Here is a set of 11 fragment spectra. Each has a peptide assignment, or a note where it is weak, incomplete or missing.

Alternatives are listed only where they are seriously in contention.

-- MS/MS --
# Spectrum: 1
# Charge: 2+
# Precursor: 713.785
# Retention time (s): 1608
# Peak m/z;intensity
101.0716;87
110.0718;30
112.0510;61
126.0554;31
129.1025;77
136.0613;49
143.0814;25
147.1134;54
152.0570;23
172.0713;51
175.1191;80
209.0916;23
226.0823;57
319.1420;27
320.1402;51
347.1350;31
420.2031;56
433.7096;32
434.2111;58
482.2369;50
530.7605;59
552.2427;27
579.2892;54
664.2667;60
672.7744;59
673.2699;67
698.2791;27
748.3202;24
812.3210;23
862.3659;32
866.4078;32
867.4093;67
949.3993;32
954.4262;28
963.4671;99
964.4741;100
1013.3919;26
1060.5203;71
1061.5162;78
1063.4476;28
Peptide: GNQNSNNMM[Oxidation]NMR
Confidence: low
Alternatives: GNQNSNNM[Oxidation]MNMR (low)
The peaks do not settle the modification site.
Taxon: Drosophila melanogaster
Fragment ions under the best match:
101.0716 Imm-Q
175.1191 y1
420.2031 y3
172.0713 b2
949.3993 y8-CH4SO
862.3659 y7-CH4SO
1063.4476 y9-CH4SO
698.2791 y5
1013.3919 y8
748.3202 y6-CH4SO
812.3210 y6

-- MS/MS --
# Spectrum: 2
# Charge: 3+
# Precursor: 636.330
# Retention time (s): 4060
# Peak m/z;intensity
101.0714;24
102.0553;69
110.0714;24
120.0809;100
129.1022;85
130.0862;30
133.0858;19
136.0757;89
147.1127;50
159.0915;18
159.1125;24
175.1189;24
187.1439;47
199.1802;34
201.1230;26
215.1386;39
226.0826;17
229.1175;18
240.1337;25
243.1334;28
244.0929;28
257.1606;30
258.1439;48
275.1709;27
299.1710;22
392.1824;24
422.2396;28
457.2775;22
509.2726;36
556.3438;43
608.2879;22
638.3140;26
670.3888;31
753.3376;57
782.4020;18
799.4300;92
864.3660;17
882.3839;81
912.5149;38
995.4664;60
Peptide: KQSLVNELLEDESFQK
Confidence: very high
Share of listed intensity explained: 76% | Bond coverage: 14 of 15 | Taxon: Drosophila melanogaster
Fragment ions:
120.0809 b2-H2O^2+
799.4300 b7
129.1022 y1-H2O
882.3839 y7
102.0553 Imm-E
995.4664 y8
753.3376 y6
147.1127 y1
258.1439 y2-NH3
556.3438 b5
215.1386 internal EL-CO
912.5149 b8
509.2726 y4
670.3888 b6
130.0862 y1-NH3
257.1606 b2
422.2396 y3
243.1334 internal EL
244.0929 internal NE
275.1709 y2
638.3140 y5
201.1230 internal SL
240.1337 b2-NH3
101.0714 Imm-Q
457.2775 b4
782.4020 y13^2+
226.0826 internal NE-H2O
864.3660 y7-H2O

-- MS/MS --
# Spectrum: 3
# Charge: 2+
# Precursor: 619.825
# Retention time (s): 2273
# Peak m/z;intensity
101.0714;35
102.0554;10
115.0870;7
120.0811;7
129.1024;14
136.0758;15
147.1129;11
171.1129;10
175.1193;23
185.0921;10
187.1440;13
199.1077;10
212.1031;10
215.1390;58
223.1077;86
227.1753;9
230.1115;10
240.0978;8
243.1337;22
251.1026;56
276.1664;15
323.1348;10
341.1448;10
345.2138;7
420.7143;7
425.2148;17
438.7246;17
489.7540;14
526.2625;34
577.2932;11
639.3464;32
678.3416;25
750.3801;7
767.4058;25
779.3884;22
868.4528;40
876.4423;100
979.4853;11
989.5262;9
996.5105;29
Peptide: LEQTQLTSYR
Confidence: very high
Share of listed intensity explained: 43% | Bond coverage: 7 of 9 | Taxon: Drosophila melanogaster
Fragment ions:
215.1390 a2
868.4528 y7
101.0714 Imm-Q
526.2625 y4
639.3464 y5
996.5105 y8
767.4058 y6
175.1193 y1
243.1337 b2
425.2148 y3
136.0758 Imm-Y
489.7540 y8-H2O^2+
979.4853 y8-NH3
102.0554 Imm-E
750.3801 y6-NH3

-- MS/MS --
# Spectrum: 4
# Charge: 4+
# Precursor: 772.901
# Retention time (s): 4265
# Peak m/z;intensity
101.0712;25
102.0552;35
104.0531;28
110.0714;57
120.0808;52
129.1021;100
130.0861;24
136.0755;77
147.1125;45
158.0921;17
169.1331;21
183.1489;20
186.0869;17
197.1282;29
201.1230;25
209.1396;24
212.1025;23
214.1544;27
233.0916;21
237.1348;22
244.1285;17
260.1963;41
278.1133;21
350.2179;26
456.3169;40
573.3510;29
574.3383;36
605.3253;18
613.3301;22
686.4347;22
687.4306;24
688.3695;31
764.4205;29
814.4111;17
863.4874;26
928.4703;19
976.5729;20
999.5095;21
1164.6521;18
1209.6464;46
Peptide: QILVHIPDDTEEFDKVPLANNDEPVLK
Confidence: low
Fragment ions:
129.1021 y1-H2O
110.0714 Imm-H
120.0808 Imm-F
1209.6464 y11
147.1125 y1
260.1963 y2
456.3169 y4
574.3383 b5-NH3
102.0552 Imm-E
197.1282 internal VP
573.3510 b5-H2O
214.1544 a2
350.2179 internal LVH
101.0712 a1
130.0861 y1-NH3
209.1396 internal VH-CO
237.1348 internal VH
686.4347 b6-H2O
999.5095 y9
169.1331 internal VP-CO
928.4703 y8
605.3253 y11^2+
244.1285 internal DK
158.0921 internal AN-CO
186.0869 internal AN

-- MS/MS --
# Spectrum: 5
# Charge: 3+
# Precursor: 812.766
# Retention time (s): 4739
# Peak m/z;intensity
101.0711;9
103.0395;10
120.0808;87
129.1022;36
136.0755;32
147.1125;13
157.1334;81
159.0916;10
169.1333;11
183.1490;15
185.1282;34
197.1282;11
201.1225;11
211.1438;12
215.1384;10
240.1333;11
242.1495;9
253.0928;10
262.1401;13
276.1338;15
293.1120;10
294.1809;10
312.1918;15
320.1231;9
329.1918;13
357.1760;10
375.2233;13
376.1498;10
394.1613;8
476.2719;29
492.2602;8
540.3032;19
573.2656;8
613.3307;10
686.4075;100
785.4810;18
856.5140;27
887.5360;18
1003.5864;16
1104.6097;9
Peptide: ALGDFQKPVFNDTFAVPITLDK
Confidence: very high
Share of listed intensity explained: 79% | Bond coverage: 11 of 21 | Taxon: Drosophila melanogaster
Fragment ions:
686.4075 y6
120.0808 Imm-F
157.1334 a2
129.1022 y1-H2O
185.1282 b2
476.2719 y4
856.5140 y8
540.3032 internal PITLD
785.4810 y7
1003.5864 y9
183.1490 internal PI-CO
276.1338 internal FQ
312.1918 internal PIT
147.1125 y1
375.2233 y3
262.1401 y2
211.1438 internal PI
169.1333 internal PV-CO
197.1282 internal PV
357.1760 b4
294.1809 internal PIT-H2O
215.1384 internal IT
320.1231 internal GDF
242.1495 b3
101.0711 Imm-Q
573.2656 internal PVFND

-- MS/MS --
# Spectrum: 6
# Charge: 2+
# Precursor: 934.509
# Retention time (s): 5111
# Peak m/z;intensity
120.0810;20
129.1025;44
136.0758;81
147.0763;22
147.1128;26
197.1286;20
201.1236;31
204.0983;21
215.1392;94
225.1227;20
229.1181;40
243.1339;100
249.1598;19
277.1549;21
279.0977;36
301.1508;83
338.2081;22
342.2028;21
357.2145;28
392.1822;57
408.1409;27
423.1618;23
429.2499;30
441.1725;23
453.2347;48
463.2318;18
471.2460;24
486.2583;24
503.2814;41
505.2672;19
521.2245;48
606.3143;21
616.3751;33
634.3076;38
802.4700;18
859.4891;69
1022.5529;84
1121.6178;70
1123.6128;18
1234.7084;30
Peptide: ELIDYIVYGSVIQEVK
Confidence: very high
Share of listed intensity explained: 77% | Bond coverage: 10 of 15 | Taxon: Drosophila melanogaster
Fragment ions:
243.1339 b2
215.1392 a2
1022.5529 y9
136.0758 Imm-Y
1121.6178 y10
859.4891 y8
392.1822 internal IDY
453.2347 b4-H2O
129.1025 y1-H2O
503.2814 y4
229.1181 internal ID
634.3076 b5
279.0977 internal DY
616.3751 y5
201.1236 internal ID-CO
1234.7084 y11
357.2145 y3-H2O
147.1128 y1
486.2583 y4-NH3
471.2460 b4
338.2081 b3-H2O
277.1549 internal YI
342.2028 internal LID
606.3143 a5
225.1227 b2-H2O
505.2672 internal LIDY
249.1598 internal YI-CO
802.4700 y7

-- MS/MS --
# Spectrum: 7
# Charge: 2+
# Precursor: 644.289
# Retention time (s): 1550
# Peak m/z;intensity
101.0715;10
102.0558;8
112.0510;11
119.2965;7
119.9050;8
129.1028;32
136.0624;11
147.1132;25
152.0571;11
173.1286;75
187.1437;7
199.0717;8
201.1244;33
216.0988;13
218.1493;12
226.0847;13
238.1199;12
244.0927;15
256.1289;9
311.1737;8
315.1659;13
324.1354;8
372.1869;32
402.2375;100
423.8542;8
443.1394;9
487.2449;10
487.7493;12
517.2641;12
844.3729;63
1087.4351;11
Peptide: SLNEPDDDPSAK
Confidence: very high
Share of listed intensity explained: 73% | Bond coverage: 7 of 11
Fragment ions:
402.2375 y4
173.1286 a2
844.3729 y8
201.1244 b2
129.1028 y1-H2O
147.1132 y1
244.0927 internal NE
216.0988 internal NE-CO
226.0847 internal NE-H2O
315.1659 b3
218.1493 y2
517.2641 y5
238.1199 internal PSA-H2O
443.1394 internal PDDD
256.1289 internal PSA
102.0558 Imm-E

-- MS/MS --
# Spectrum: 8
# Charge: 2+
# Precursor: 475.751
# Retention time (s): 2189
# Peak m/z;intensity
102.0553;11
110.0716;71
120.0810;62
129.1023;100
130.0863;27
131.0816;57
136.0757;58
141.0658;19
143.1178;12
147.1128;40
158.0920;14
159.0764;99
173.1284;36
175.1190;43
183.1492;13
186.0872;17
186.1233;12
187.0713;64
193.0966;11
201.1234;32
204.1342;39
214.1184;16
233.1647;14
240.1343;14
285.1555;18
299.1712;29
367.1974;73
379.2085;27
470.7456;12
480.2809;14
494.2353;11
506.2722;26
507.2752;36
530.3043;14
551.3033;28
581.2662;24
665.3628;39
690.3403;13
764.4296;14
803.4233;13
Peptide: DAVNAIYGK
Confidence: very high
Share of listed intensity explained: 49% | Bond coverage: 6 of 8 | Taxon: Drosophila melanogaster
Fragment ions:
129.1023 y1-H2O
159.0764 a2
367.1974 y3
187.0713 b2
136.0757 Imm-Y
147.1128 y1
204.1342 y2
665.3628 y6
299.1712 internal NAI
130.0863 y1-NH3
285.1555 internal AVN
480.2809 y4
764.4296 y7
186.1233 y2-H2O

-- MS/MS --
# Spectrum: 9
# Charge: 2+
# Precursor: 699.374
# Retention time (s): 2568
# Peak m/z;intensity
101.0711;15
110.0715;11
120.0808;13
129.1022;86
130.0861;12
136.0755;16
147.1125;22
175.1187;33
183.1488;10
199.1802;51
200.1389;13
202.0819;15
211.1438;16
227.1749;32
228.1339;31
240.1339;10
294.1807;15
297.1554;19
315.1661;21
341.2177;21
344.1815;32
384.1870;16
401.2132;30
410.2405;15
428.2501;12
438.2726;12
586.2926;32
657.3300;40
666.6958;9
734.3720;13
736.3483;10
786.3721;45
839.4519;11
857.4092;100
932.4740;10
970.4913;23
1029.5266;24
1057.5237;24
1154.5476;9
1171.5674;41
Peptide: ILNSLAEAGQPER
Confidence: very high
Share of listed intensity explained: 66% | Bond coverage: 9 of 12 | Taxon: Drosophila melanogaster
Fragment ions:
857.4092 y8
199.1802 a2
786.3721 y7
1171.5674 y11
657.3300 y6
175.1187 y1
586.2926 y5
227.1749 b2
228.1339 internal LN
401.2132 y3
1057.5237 y10
970.4913 y9
315.1661 internal LNS
341.2177 b3
297.1554 internal LNS-H2O
384.1870 y3-NH3
101.0711 Imm-Q
202.0819 internal NS
410.2405 b4-H2O
200.1389 internal LN-CO
428.2501 b4
1154.5476 y11-NH3

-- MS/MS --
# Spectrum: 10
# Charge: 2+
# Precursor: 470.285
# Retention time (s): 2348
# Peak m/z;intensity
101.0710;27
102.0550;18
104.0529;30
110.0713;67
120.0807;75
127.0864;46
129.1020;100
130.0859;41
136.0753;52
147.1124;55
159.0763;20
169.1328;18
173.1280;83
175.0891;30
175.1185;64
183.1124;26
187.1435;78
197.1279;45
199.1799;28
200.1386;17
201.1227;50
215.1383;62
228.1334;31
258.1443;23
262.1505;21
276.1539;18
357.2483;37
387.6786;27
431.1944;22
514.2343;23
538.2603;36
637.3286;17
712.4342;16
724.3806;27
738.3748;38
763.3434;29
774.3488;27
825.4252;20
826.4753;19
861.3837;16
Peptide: ININQPLK
Confidence: high
Share of listed intensity explained: 23% | Bond coverage: 4 of 7
Fragment ions:
129.1020 y1-H2O
147.1124 y1
130.0859 y1-NH3
357.2483 y3
228.1334 b2
101.0710 Imm-Q
826.4753 y7
200.1386 a2
712.4342 y6

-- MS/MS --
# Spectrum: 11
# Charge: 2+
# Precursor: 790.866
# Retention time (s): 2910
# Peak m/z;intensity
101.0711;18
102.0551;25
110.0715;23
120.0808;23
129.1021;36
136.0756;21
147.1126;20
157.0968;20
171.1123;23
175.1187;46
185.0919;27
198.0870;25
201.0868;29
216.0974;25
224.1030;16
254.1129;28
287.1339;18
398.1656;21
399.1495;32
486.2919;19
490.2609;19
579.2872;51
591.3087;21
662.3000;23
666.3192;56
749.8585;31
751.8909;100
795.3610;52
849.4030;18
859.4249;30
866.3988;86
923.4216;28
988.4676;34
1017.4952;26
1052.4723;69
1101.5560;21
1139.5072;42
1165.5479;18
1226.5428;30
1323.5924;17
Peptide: QSAELENAM[Oxidation]TSVER
Confidence: moderate
Alternatives: QSAELENSMTSVER (very low)
The fragments do not clearly separate these candidates.
Fragment ions under the best match:
1052.4723 y9
175.1187 y1
988.4676 y9-CH4SO
399.1495 b4-NH3
859.4249 y8-CH4SO
923.4216 y8
198.0870 b2-H2O
102.0551 Imm-E
216.0974 b2
591.3087 y5
398.1656 b4-H2O
1101.5560 y10-CH4SO
490.2609 y4
287.1339 b3
1165.5479 y10
101.0711 a1
Looks chimeric with: IGSPSSWAESPGSYR [z=2] - b2 171.1123, y5 579.2872, y6 666.3192, y7 795.3610, y8 866.3988, y10 1139.5072, y11 1226.5428, y12 1323.5924

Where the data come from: The biological source of the sample is Drosophila melanogaster. Digestion of the proteins employed trypsin. Fragment spectra were generated by HCD and measured on Q Exactive.